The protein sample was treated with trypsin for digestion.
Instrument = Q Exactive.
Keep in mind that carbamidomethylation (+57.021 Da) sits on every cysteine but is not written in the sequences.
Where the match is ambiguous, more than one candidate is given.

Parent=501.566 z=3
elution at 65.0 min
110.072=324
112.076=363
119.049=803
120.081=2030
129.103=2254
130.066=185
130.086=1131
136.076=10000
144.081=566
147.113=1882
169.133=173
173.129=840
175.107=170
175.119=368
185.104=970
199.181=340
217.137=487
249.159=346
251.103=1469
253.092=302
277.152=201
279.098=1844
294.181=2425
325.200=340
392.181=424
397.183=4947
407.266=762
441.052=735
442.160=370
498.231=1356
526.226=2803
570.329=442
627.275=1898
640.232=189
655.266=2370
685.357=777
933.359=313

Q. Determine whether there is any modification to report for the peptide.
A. Yes. Mods: formylation on the N-terminus.

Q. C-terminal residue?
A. K, that is, lysine.

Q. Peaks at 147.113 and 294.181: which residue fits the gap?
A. The gap is 147.068, which matches phenylalanine (F), residue mass 147.068.

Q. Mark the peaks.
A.
  147.11 y1+
  294.18 y2+
  407.27 y3+
  570.33 y4+
  685.36 y5+
  185.10 b1+
  397.18 b3+
  526.23 b4+
  655.27 b5+
  933.36 b7+
  129.10 y1-H2O+
  130.09 y1-NH3+
  277.15 y2-NH3+
  498.23 a4+
  627.28 a5+
  251.10 YD-CO internal
  279.10 YD internal
  392.18 DYL internal
  442.16 YDY internal
  120.08 immonium F
  136.08 immonium Y

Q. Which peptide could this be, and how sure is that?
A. (+27.99)-RPDEEYDYLFK - strong